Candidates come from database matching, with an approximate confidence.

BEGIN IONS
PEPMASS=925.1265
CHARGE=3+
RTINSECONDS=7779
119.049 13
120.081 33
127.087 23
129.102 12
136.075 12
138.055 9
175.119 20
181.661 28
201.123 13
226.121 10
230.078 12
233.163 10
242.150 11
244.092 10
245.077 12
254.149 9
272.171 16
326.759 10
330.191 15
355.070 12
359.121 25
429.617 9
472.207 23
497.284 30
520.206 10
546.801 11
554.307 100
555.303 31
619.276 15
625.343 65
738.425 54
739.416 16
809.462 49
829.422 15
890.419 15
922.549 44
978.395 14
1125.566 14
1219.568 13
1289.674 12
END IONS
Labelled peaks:
ion	m/z
y1 +R	175.119
y2 +P	272.171
y5 +GPA	497.284
y6 +G	554.307
y7 +A	625.343
y8 +L	738.425
y9 +A	809.462
y10 +L	922.549
b2 +ND	230.078
b3 +E	359.121
b4 +L	472.207
b5 +F	619.276
b8 +AQC(+57.02)	978.395
int GPA	226.121
int LQ	242.150
int DE	245.077
F immonium	120.081
First choice: NDELFAQC(+57.02)LQAGFDEILALAGGPAPR - almost certain
Precursor error: +1.3 ppm; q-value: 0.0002; Protein match: Putative diacyglycerol O-acyltransferase Rv2484c (Rv2484c, P9WKB3); Protein positions: 445-470; Taxon: Mycobacterium tuberculosis; Neutral mass: 2772.358 Da; Order not fixed by the main ion series: N1-D2, A6-C8, L9-I16, G22-A24

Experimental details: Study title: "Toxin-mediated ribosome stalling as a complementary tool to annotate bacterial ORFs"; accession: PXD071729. The biological material was derived from Mycobacterium tuberculosis H37Rv. Proteins were digested with trypsin. Instrument = Orbitrap Eclipse.